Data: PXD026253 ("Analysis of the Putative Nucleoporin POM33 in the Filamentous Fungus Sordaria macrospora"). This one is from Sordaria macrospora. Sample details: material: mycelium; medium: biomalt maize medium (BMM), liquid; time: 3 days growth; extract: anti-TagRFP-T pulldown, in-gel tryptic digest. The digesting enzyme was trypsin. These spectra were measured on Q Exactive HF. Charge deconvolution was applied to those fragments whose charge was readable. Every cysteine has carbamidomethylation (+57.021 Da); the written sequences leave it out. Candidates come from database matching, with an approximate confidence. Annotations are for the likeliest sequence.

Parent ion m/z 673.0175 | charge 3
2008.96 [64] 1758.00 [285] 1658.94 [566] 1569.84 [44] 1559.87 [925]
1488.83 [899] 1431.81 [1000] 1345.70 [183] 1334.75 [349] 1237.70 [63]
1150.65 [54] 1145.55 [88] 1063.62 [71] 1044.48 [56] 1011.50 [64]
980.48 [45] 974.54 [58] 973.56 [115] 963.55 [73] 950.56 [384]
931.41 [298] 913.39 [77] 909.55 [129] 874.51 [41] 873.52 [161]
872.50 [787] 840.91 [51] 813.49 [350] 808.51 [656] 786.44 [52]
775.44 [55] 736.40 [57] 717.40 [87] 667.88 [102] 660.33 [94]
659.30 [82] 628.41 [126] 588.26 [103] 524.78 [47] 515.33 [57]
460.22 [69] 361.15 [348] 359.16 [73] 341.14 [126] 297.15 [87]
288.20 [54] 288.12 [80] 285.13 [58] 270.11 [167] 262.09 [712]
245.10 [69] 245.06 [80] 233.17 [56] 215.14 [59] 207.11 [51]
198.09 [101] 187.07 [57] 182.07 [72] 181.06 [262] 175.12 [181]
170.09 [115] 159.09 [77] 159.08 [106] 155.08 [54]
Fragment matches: 175.12: y1, 288.20: y2, 515.33: y4, 628.41: y5, 775.44: y6, 872.50: y7, 973.56: y8, 285.13: b2, 245.10: b4(2+), 588.26: b5, 659.30: b6, 931.41: b10, 1044.48: b11, 1145.55: b12, 808.51: y7-64, 909.55: y8-64, 913.39: b10-18
Putative IDs:
1) HFGM(ox)VAGGTGITPM(ox)LQVIR, 0.99
Molecular formula: C88H145N25O25S2
Theoretical neutral mass: 2016.0285 Da
Cleavages seen: 12 of 18
Species: Sordaria macrospora